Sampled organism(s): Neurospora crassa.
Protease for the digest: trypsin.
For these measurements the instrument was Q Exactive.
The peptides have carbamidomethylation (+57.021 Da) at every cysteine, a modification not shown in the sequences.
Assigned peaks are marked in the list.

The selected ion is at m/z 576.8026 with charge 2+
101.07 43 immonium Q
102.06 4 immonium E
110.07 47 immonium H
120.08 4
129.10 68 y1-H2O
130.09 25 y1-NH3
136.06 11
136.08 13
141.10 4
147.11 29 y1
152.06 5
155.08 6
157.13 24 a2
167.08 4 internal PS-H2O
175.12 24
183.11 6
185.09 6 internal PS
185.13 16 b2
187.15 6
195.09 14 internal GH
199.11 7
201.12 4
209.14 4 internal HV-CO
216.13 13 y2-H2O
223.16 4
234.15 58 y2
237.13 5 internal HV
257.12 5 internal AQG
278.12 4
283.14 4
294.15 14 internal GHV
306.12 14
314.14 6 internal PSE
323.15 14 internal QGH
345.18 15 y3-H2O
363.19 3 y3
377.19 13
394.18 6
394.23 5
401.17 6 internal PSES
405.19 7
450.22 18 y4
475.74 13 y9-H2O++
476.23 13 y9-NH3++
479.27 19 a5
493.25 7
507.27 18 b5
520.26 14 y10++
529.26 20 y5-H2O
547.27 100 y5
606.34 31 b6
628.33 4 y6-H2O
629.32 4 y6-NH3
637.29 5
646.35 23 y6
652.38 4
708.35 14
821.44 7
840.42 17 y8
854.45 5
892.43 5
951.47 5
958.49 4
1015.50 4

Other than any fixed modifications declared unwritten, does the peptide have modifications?
No.

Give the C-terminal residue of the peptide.
Lysine [K].

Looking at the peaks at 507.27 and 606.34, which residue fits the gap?
The match is valine (V): gap 99.07, residue mass 99.07.

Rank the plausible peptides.
LAQGHVPSESK
How sure: secure

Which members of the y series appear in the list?
y1, y2, y3, y4, y5, y6, y8 and y10.

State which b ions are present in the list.
b2, b5 and b6.

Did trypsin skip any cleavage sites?
No missed sites.